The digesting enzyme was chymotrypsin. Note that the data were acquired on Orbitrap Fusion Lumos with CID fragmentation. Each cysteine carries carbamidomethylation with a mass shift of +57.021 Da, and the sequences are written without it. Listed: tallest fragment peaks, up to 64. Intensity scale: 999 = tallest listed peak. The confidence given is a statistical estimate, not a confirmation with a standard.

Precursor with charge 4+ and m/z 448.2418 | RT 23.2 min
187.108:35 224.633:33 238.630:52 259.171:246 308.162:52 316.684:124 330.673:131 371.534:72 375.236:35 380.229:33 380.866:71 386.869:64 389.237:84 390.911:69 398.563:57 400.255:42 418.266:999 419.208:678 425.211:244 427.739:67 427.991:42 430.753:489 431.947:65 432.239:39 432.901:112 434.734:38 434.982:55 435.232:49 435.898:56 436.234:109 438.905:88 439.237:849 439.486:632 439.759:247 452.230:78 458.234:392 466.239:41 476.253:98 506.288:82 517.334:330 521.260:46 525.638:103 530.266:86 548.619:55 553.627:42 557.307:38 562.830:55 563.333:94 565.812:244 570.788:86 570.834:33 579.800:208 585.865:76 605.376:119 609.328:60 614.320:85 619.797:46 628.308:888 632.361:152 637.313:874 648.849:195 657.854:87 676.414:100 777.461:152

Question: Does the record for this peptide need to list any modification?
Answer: Yes - oxidation on M2.

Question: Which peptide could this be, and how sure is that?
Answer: {"KM(ox)ISPSNREVDVGKTL": 0.99}

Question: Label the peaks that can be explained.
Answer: {"238.63": "b4++", "259.17": "y5++", "316.68": "y6++", "330.67": "b6++", "386.87": "b10+++", "400.26": "y4-H2O", "418.27": "y4", "425.21": "b11+++", "432.24": "p-CH4SO++++", "438.91": "y12+++", "458.23": "b12+++", "476.25": "b4", "517.33": "y5", "521.26": "b9-H2O++", "530.27": "b9++", "553.63": "b15+++", "565.81": "y10++", "579.80": "b10++", "609.33": "y11++", "628.31": "b11-H2O++", "632.36": "y6", "637.31": "b11++", "648.85": "y12-H2O++", "657.85": "y12++"}

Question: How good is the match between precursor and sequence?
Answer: A theoretical m/z of 448.2424 puts the error at -1.3 ppm.

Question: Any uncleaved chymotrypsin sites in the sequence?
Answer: Count: 0.

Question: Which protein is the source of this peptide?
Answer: Geranylgeranyl diphosphate reductase, chloroplastic (CHLRE_01g050950v5, A8HNE8), residues 145 to 160.